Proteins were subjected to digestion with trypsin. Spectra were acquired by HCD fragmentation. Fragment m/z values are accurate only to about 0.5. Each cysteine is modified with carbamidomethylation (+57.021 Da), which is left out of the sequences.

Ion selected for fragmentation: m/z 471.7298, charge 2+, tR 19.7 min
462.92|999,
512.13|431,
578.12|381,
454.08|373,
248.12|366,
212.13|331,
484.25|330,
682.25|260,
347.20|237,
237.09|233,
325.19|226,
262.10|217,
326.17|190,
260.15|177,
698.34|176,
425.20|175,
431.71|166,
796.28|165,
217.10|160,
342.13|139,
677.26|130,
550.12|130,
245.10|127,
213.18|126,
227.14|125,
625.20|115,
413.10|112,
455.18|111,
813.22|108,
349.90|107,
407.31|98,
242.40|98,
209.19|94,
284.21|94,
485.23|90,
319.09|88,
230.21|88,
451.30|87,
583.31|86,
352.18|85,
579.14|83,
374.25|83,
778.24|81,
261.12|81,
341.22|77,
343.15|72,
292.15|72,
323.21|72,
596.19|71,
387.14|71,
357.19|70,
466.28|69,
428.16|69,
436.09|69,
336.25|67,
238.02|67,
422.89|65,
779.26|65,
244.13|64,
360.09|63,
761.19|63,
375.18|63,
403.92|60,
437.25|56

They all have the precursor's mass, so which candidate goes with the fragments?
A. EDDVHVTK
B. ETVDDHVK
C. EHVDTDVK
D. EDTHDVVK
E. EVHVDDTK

A, i.e. EDDVHVTK. Tally of matched b and y ions: 14 for A, 3 for B, 3 for C, 8 for D and 5 for E.

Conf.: almost certain, 99%
Peak labels: 217.10 -> a2, 245.10 -> b2, 248.12 -> y2, 292.15 -> y5++, 342.13 -> b3-H2O, 347.20 -> y3, 349.90 -> y6++, 360.09 -> b3, 407.31 -> y7++, 462.92 -> precursor-H2O++, 466.28 -> y4-H2O, 484.25 -> y4, 485.23 -> y4 13C, 578.12 -> b5-H2O, 579.14 -> b5-H2O 13C, 583.31 -> y5, 596.19 -> b5, 677.26 -> b6-H2O, 698.34 -> y6, 778.24 -> b7-H2O, 796.28 -> b7